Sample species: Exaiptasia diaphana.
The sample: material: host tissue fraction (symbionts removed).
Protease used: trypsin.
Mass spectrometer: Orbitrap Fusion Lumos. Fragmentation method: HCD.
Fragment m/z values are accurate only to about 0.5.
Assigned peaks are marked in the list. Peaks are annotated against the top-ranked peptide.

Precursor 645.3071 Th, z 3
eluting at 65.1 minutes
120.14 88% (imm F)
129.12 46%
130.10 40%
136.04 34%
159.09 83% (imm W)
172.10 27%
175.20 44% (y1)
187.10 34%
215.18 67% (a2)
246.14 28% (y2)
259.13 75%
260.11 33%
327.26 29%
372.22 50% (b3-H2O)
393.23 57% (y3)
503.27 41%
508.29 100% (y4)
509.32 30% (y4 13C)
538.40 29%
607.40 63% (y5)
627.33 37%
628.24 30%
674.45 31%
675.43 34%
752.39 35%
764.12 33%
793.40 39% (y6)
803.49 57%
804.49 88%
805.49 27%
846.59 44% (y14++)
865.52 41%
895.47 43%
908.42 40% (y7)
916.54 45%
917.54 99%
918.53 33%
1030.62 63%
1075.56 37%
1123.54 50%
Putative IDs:
#1 ELFGAHEEIDWVDFAR [almost certain]
PTMs: none
Calculated mass: 1932.9006 Da
Matched intensity: 38%
Bond coverage: 8 of 15
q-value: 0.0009
From protein: XRRM domain-containing protein (A0A913WZ00)
Protein positions: 27-42
Taxon: Exaiptasia diaphana